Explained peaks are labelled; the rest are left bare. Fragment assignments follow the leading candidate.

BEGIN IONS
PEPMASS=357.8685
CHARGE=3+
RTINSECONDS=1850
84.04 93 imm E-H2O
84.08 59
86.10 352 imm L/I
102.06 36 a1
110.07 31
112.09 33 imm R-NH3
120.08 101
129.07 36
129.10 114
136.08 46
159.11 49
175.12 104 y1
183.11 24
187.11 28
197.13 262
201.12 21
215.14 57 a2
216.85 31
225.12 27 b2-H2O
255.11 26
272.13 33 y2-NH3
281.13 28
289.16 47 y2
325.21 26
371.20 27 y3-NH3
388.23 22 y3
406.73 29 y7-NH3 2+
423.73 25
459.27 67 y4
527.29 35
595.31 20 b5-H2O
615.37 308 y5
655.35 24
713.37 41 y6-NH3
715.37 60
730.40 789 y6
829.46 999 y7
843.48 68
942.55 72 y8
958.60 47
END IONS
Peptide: ELVDRAVNR
Confidence: 99%
Also possible: none in contention
PTMs: none
Precursor error: +0.4 ppm
Matched intensity: 73%
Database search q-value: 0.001
Precursor neutral mass: 1070.584 Da

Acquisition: organism=Homo sapiens. Sample details: extract: MHC class I immunoprecipitated peptides. Prep note: protease digestion skipped. Mass spectrometer: orbitrap.